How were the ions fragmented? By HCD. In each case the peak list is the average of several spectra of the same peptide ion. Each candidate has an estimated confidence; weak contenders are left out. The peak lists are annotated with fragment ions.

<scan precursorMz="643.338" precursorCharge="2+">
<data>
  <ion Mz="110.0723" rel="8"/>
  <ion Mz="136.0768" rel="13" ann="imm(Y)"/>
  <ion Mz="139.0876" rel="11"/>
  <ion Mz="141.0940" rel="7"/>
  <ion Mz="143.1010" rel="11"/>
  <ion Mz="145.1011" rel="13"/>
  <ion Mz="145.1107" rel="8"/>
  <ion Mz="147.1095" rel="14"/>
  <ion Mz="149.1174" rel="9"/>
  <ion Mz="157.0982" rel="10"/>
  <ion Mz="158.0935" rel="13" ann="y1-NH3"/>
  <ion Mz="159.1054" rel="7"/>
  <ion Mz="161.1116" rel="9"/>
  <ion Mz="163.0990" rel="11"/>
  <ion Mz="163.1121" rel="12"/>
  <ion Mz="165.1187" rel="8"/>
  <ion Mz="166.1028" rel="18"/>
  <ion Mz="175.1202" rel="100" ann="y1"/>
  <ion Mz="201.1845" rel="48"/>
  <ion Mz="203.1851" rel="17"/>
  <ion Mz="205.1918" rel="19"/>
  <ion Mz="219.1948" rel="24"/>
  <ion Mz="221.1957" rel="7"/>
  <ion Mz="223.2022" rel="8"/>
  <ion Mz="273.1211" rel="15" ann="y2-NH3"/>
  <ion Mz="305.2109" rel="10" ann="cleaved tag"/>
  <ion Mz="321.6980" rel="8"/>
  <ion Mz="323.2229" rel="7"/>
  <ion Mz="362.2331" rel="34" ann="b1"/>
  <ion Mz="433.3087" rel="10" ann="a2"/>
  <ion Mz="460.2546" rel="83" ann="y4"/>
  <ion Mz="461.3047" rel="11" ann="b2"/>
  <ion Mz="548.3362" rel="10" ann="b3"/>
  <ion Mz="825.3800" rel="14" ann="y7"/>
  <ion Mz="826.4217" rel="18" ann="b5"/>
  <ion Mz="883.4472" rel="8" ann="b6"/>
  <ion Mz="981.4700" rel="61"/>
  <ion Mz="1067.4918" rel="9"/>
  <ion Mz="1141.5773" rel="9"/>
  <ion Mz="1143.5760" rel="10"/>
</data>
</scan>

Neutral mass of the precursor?
(m/z − 1.00728) × 2 = 1284.661 Da.

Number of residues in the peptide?
The peptide has 9 residues.

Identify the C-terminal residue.
Arginine (R)

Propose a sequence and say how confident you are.
[+304.2054]-GVSYDGLDR 99%